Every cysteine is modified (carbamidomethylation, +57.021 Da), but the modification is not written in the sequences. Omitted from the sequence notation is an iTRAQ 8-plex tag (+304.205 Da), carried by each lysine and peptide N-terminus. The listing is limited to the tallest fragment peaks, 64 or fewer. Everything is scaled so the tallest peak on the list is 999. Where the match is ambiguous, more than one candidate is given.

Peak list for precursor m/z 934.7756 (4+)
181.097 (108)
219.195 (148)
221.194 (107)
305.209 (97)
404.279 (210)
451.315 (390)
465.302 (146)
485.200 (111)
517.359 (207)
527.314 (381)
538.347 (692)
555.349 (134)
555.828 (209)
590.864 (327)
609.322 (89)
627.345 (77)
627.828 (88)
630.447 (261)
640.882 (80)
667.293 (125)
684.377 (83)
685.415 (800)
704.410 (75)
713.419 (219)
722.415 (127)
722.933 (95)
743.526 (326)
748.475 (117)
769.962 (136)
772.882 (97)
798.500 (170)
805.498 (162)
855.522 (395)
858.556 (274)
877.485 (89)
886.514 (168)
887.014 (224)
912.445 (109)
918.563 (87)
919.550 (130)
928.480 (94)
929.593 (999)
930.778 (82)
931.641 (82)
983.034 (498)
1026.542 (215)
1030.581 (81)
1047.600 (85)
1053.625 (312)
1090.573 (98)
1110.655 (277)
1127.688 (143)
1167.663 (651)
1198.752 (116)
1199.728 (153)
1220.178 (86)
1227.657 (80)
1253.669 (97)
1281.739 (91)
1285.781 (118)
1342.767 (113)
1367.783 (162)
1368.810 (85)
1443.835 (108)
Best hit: VILIDAPTASGTLQSPSGQDLSLGGPTGLFSK (99%)
Elemental formula: C152[13C]14H275N41[15N]2O53; Calculated mass: 3735.0556 Da; Intensity explained: 66%; Bonds covered: 24 of 31; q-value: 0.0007; Protein match: NAD(P)(+) transhydrogenase (Si-specific) (PHATRDRAFT_45428, B7FXN2); Protein positions: 161-192; Taxon: Phaeodactylum tricornutum
Interpreted peaks: 929.593 is b6, 685.415 is y3, 538.347 is y2, 1167.663 is y9, 983.034 is y17²⁺, 855.522 is y5, 451.315 is y1, 527.314 is y7²⁺, 743.526 is b4, 1053.625 is y7, 1110.655 is y8, 858.556 is b5, 630.447 is b3, 1026.542 is y18²⁺, 404.279 is b1, 555.828 is y8²⁺, 517.359 is b2, 798.500 is y4, 1367.783 is y11, 1127.688 is b8, 1285.781 is b10, 1198.752 is b9, 1342.767 is b11, 485.200 is internal PSGQD, 1443.835 is b12, 1090.573 is y19²⁺, 305.209 is whole tag, 640.882 is y10²⁺

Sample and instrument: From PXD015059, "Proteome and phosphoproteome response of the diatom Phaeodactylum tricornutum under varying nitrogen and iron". Organism(s): Phaeodactylum tricornutum. The digestion used trypsin. The mass spectrometer was LTQ Orbitrap Velos.